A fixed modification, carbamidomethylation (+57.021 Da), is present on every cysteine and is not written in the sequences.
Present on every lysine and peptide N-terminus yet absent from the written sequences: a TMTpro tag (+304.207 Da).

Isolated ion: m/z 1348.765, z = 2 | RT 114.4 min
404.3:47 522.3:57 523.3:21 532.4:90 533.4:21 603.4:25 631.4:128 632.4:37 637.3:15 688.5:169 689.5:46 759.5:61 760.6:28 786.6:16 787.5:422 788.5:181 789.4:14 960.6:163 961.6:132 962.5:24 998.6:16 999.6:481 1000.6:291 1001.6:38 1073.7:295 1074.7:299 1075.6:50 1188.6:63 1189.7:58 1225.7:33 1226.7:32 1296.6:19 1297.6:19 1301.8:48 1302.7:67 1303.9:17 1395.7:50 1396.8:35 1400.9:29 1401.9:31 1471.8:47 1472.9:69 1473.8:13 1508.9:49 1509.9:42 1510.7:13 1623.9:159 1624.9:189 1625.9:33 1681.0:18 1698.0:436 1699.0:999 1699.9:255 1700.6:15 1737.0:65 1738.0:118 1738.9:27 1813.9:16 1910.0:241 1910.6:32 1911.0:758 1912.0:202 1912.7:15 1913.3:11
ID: VQVGVPDPEAVIDLPLIDLFSR (very high, 99%)
Molecular formula: C118[13C]7H203N27[15N]2O36; Calculated mass: 2695.5121 Da; Matched intensity: 55%; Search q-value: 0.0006; Species: Streptomyces formicae; Precursor neutral mass: 2695.515 Da; Peptide ends: one end was not made by the enzyme; Order not fixed by the main ion series: P6-D7, P8-E9, P15-I17, L19-R22
Matched peaks:
522.3  y4
637.3  y5
960.6  y8
1073.7  y9
1188.6  y10
1301.8  y11
1400.9  y12
1471.8  y13
1698.0  y15
1910.0  y17
404.3  b1
532.4  b2
631.4  b3
688.5  b4
787.5  b5
999.6  b7
1225.7  b9
1395.7  b11
1508.9  b12
1623.9  b13
1737.0  b14
1681.0  y15-NH3
603.4  a3
759.5  a5
523.3  y4 M+1
533.4  b2 M+1
632.4  b3 M+1
689.5  b4 M+1
788.5  b5 M+1
1000.6  b7 M+1
1189.7  y10 M+1
1396.8  b11 M+1
1401.9  y12 M+1
1509.9  b12 M+1
1624.9  b13 M+1

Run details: The specimen is from Streptomyces formicae. Sample conditions: material: whole-cell biomass; medium: SFM agar; time: 5 days growth. Protein cleavage by trypsin. Recorded with CID fragmentation (instrument: Orbitrap Eclipse). MS2 resolution: low (0.5 m/z tolerance).